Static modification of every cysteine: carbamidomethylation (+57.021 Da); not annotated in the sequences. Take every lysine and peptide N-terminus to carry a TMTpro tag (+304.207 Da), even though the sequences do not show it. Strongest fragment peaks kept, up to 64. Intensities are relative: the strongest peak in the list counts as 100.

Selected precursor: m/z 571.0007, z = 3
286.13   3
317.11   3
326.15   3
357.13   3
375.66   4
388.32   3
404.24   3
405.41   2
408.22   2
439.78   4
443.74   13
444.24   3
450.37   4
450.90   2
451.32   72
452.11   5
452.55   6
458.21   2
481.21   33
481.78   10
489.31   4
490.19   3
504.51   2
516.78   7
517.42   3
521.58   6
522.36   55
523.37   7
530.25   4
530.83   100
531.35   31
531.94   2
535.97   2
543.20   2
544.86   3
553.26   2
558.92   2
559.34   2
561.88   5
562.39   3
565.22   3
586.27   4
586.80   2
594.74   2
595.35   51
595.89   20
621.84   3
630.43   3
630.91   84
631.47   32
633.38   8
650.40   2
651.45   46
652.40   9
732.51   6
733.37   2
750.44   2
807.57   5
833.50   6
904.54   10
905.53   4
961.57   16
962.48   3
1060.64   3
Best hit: LAN[Deamidated]GATAGVEAK, probability 95%
PTMs: deamidation on N3
Chemical formula: C62[13C]14H129N15[15N]4O24
Monoisotopic mass: 1709.9809 Da
Matched intensity: 70%
Backbone bonds with an ion: 7 of 11
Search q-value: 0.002
Assignments: 404.24 -> y(5)++; 439.78 -> y(6)++; 443.74 -> b(7)-H2O++; 451.32 -> y(1)+; 481.21 -> b(8)++; 489.31 -> b(2)+; 522.36 -> y(2)+; 523.37 -> y(2)+ iso1; 530.83 -> b(9)++; 595.35 -> b(10)++; 630.91 -> b(11)++; 651.45 -> y(3)+; 652.40 -> y(3)+ iso1; 807.57 -> y(5)+; 833.50 -> b(6)+; 904.54 -> b(7)+; 905.53 -> b(7)+ iso1; 961.57 -> b(8)+; 962.48 -> b(8)+ iso1; 1060.64 -> b(9)+

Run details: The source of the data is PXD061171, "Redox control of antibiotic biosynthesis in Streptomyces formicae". Sample species: Streptomyces formicae. Sample conditions: material: whole-cell biomass; medium: SFM agar; time: 5 days growth. Digestion of the proteins employed trypsin. Instrument = Orbitrap Eclipse; fragmentation = CID. Fragment m/z values are accurate only to about 0.5.